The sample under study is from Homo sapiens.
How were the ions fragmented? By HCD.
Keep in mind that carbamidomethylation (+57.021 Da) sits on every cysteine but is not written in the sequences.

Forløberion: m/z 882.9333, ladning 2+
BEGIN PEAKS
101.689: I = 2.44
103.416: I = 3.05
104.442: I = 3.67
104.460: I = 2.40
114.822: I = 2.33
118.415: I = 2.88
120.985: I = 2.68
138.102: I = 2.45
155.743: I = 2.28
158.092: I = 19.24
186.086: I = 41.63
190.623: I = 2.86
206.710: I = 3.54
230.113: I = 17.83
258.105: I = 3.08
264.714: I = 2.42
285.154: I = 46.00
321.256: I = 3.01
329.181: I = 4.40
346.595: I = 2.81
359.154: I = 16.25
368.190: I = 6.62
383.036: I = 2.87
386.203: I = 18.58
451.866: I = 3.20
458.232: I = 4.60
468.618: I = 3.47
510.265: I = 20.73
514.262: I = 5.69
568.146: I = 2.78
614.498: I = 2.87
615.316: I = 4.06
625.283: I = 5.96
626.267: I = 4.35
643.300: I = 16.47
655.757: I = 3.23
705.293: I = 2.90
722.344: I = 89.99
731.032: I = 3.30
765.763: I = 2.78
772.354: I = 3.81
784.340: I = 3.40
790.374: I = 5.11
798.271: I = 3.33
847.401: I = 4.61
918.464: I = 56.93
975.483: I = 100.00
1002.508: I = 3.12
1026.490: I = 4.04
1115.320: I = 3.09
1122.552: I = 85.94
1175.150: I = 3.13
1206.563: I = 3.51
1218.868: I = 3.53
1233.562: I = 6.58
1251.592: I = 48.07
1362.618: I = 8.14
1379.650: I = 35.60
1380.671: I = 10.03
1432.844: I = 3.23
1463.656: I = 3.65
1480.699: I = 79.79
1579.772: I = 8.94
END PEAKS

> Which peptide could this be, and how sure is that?
* NAVTQEFGPVPDTARY | 0.99

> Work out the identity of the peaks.
y4 at 510.265, y5 at 625.283, y6 at 722.344, y8 at 918.464, y9 at 975.483, y10 at 1122.552, y11 at 1251.592, y12 at 1379.650, y13 at 1480.699, y14 at 1579.772, b2 at 186.086, b3 at 285.154, b4 at 386.203, b5 at 514.262, b6 at 643.300, b7 at 790.374, b8 at 847.401, y12-NH3 at 1362.618, y13-NH3 at 1463.656, b4-H2O at 368.190, b6-NH3 at 626.267, b7-H2O at 772.354, b10-NH3 at 1026.490, a2 at 158.092, internal TQ at 230.113, internal QE at 258.105, internal VTQ at 329.181, internal TQE at 359.154

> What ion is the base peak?
The peak at m/z 975.483 belongs to y9, i.e. the last 9 residues (GPVPDTARY), charge 1+.

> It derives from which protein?
Aconitate hydratase, mitochondrial (ACO2, Q99798), residues 634 to 649.